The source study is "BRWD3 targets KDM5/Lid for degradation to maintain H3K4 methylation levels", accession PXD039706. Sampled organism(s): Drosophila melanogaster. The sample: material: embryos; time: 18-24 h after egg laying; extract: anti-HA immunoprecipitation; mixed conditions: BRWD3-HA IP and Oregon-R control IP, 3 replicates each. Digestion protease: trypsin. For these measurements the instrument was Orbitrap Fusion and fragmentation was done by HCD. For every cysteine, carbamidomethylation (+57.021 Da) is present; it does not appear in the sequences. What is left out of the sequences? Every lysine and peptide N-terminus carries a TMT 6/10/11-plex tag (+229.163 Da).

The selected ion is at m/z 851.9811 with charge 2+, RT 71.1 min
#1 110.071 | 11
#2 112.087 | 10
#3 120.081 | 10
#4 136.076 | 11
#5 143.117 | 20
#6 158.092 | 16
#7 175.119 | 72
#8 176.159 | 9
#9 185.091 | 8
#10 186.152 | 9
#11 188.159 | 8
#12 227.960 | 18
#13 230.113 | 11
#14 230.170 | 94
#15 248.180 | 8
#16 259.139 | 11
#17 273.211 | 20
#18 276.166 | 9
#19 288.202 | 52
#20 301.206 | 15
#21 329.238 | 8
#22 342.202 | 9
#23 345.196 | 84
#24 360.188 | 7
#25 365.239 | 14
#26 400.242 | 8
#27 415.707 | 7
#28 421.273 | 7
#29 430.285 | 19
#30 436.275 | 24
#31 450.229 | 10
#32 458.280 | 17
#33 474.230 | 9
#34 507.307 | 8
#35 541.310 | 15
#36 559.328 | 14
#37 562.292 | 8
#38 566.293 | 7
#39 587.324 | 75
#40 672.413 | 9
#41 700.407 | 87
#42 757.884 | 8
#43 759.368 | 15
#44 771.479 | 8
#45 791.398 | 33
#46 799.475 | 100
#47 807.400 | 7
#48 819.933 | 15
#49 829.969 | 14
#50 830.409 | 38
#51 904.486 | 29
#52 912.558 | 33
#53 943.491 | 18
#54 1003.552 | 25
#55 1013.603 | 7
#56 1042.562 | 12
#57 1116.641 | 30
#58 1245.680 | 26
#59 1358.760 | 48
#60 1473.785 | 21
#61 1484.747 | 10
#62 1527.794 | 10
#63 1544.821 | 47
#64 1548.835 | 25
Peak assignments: y1 +R (175.119) | y2 +T (276.166) | y5 +ANT (562.292) | y7 +TQ (791.398) | y8 +I (904.486) | y9 +V (1003.552) | y10 +L (1116.641) | y11 +E (1245.680) | y12 +I (1358.760) | b1 +D (345.196) | b2 +I (458.280) | b3 +E (587.324) | b4 +L (700.407) | b5 +V (799.475) | b6 +I (912.558) | b7 +T (1013.603) | y1-17 (158.092) | y2-17 (259.139) | y3-17 (360.188) | y4-17 (474.230) | a2 (430.285) | a3 (559.328) | a4 (672.413) | a5 (771.479) | int(TQ) (230.113) | int(ELV) (342.202) | R-17 immonium (112.087) | tag ion (230.170)
Matches: {"DIELVITQANTTR": "almost certain"}
Mods: only the fixed ones
Formula: C70[13C]4H128N19[15N]O25
Error: +0.7 ppm
Intensity explained: 62%
Species: Drosophila melanogaster
Order taken from the database: A9-T11